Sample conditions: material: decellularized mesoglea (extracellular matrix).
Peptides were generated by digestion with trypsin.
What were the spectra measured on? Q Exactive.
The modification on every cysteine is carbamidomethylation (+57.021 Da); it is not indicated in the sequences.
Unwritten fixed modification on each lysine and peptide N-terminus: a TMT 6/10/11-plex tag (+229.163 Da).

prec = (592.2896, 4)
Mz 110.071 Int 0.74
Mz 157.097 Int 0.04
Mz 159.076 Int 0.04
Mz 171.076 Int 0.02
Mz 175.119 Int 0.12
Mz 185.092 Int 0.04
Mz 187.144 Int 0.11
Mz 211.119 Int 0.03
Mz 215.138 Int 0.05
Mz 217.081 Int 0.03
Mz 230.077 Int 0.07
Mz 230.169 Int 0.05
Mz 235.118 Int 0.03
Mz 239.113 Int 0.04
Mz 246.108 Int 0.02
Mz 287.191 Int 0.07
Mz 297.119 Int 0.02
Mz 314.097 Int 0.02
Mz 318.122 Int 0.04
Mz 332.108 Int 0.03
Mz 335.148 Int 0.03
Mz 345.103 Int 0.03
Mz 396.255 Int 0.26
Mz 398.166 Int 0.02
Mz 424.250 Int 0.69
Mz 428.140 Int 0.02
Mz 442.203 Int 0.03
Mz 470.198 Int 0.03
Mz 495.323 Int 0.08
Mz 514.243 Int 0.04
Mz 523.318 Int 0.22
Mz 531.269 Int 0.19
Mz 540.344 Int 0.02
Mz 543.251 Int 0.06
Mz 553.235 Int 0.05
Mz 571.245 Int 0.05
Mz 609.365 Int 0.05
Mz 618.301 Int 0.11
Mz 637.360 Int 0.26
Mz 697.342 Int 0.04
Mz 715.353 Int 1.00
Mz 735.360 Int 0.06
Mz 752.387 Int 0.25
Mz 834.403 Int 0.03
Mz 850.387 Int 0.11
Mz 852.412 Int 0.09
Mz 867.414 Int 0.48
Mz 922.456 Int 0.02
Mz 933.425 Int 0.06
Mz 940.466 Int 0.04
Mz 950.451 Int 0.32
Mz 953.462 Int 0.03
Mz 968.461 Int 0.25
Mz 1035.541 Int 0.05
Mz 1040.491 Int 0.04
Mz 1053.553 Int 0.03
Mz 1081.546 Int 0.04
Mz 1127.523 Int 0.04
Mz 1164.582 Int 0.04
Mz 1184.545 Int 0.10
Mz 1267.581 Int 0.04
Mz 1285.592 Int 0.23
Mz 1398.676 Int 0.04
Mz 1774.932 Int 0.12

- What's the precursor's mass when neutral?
  2365.129 Da, which is the difference m/z − 1.00728 multiplied by 4.

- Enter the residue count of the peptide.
  Residues: 20.

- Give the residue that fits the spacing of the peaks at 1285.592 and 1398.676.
  A difference of 113.084 is observed; it matches leucine or isoleucine (L/I), residue mass 113.084.

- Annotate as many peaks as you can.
  - imm(H), 110.071
- int PS-CO, 157.097
- int TG, 159.076
- y1+, 175.119
- int PS, 185.092
- int TI-CO, 187.144
- int TH-CO, 211.119
- int TI, 215.138
- int DT, 217.081
- int ND, 230.077
- whole tag, 230.169
- int HP, 235.118
- int TH, 239.113
- int TGS, 246.108
- b1+, 287.191
- int DDT-H2O, 314.097
- y2-NH3+, 318.122
- int DDT, 332.108
- y2+, 335.148
- int NDD, 345.103
- a2+, 396.255
- b2+, 424.250
- a3+, 495.323
- y4-NH3+, 514.243
- b3+, 523.318
- y4+, 531.269
- a4+, 609.365
- y5+, 618.301
- b4+, 637.360
- y6-H2O+, 697.342
- y6+, 715.353
- b5-NH3+, 735.360
- b5+, 752.387
- y7-H2O+, 834.403
- b6-NH3+, 850.387
- y7+, 852.412
- b6+, 867.414
- a7+, 940.466
- b7-H2O+, 950.451
- y8+, 953.462
- b7+, 968.461
- y9+, 1040.491
- a8+, 1053.553
- b8+, 1081.546
- y10+, 1127.523
- b9-H2O+, 1164.582
- y11+, 1184.545
- y12-H2O+, 1267.581
- y12+, 1285.592
- y13+, 1398.676

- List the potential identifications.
  #1 GHVNDDTITGSSTHPSPVCR - 0.99